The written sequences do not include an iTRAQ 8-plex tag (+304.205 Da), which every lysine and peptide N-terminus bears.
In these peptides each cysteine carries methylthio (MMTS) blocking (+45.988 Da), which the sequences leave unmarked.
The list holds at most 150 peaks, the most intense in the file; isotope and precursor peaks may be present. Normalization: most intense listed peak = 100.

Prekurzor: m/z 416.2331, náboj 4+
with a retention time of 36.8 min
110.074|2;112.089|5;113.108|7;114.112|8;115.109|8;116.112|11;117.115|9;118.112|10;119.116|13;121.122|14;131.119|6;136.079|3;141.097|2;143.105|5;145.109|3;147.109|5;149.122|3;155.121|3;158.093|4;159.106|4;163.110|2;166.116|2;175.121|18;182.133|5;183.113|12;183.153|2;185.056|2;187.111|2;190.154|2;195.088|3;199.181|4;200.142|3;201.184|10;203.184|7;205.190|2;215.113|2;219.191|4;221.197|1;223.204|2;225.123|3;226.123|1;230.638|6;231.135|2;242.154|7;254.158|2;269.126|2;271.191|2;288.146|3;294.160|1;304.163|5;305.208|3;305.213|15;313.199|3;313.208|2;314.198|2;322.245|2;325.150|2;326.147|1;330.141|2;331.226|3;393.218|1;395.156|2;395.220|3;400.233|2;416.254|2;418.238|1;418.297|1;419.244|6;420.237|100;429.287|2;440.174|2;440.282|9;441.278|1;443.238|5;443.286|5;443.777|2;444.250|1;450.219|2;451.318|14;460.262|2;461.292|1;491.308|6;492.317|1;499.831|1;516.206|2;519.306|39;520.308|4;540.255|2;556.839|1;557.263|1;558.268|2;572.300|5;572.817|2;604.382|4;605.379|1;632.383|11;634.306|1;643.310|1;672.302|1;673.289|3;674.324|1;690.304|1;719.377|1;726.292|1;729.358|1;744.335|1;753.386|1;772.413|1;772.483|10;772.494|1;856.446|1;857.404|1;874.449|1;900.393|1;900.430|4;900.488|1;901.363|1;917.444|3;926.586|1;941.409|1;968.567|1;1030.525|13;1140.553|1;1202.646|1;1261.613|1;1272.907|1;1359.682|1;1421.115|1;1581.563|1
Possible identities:
  DVLLQVDDERR (99%)
Modified residues: only the fixed ones; Theoretical neutral mass: 1660.9051 Da; Precursor error: -1.1 ppm; Explained intensity: 58%; Bond coverage: 9 of 10; From protein: Myosin-9 (MYH9, P35579); Protein's organism: Homo sapiens; Precursor neutral mass: 1660.903 Da
Explained peaks: reporter at 113.108, reporter at 114.112, reporter at 115.109, reporter at 116.112, reporter at 117.115, reporter at 118.112, reporter at 119.116, reporter at 121.122, y1-NH3 at 158.093, y2 2+ at 166.116, y1 at 175.121, y3 2+ at 230.638, y4 2+ at 288.146, cleaved tag at 305.213, y2-H2O at 313.208, y2-NH3 at 314.198, y2 at 331.226, b1 at 420.237, y3-NH3 at 443.238, y7-H2O 2+ at 450.219, y3 at 460.262, a2 at 491.308, int DDER at 516.206, b2 at 519.306, b2 M+1 at 520.308, y4-NH3 at 558.268, y9 2+ at 572.300, b3 at 632.383, y5-H2O at 672.302, y5-NH3 at 673.289, y5 at 690.304, y7-NH3 at 900.430, y7 at 917.444, y8 at 1030.525, b8 at 1202.646

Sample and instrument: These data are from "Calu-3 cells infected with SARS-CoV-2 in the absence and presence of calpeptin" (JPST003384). Sample from Homo sapiens. Sample details: strain: Calu-3; material: cells. Protein cleavage by trypsin. For these measurements the instrument was TripleTOF 5600.